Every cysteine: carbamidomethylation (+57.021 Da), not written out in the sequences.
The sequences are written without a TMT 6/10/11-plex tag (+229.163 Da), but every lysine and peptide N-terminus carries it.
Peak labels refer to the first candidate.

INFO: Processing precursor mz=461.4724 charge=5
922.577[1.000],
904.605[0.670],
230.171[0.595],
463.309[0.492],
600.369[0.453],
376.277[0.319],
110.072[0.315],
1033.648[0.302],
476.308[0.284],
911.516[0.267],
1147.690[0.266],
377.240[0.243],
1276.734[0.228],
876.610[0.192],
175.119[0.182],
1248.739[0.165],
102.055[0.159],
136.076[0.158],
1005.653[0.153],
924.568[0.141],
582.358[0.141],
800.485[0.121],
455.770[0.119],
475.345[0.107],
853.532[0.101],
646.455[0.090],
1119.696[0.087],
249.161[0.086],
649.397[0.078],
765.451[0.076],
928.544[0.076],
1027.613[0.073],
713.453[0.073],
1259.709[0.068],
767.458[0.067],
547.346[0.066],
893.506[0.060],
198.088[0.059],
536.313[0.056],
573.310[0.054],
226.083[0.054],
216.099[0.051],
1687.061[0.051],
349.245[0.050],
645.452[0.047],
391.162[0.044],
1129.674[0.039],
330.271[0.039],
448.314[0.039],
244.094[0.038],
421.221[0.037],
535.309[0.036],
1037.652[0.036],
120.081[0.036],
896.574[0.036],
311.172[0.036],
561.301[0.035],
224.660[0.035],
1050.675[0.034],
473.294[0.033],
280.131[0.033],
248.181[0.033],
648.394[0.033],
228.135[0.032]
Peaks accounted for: 102.055 imm E | 110.072 imm H | 120.081 imm F | 198.088 internal-QS-H2O | 216.099 internal-QS | 226.083 internal-EN-H2O | 228.135 internal-VQ | 230.171 intact tag | 244.094 internal-EN | 349.245 a1 | 376.277 y1 | 377.240 b1 | 448.314 a2 | 455.770 y6-H2O(2+) | 463.309 y2 | 476.308 b2 | 547.346 b3 | 582.358 y3-H2O | 600.369 y3 | 713.453 y4 | 800.485 y5 | 876.610 a4 | 904.605 b4 | 911.516 y6-NH3 | 928.544 y6 | 1005.653 a5 | 1027.613 y7 | 1033.648 b5 | 1119.696 a6 | 1129.674 b6-H2O | 1147.690 b6 | 1248.739 a7 | 1259.709 b7-NH3 | 1276.734 b7
Candidate: FVAKENEVQSLHSK [secure, 99%]
Calculated mass: 2302.3254 Da | Error: +0.1 ppm | Protein: Kinectin (KTN1, Q86UP2) | Precursor neutral mass: 2302.326 Da | Order not shown by the fragments: none

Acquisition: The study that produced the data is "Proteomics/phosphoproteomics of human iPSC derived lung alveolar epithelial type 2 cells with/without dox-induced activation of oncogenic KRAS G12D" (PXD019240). Sample from Homo sapiens. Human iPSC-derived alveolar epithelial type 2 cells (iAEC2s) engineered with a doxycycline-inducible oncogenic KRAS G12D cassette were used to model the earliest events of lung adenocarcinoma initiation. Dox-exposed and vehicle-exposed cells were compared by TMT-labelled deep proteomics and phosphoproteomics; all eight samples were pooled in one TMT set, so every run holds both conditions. Recorded for this sample: strain: iPSC line with NKX2-1 GFP and SFTPC tdTomato reporters; material: iPSC-derived alveolar epithelial type 2 cells; genotype: doxycycline-inducible KRAS G12D in AAVS1; extract: whole proteome; tmt mix: doxycycline vs vehicle. Proteolysis: trypsin. Run on Q Exactive HF-X. Charge deconvolution was applied to those fragments whose charge was readable.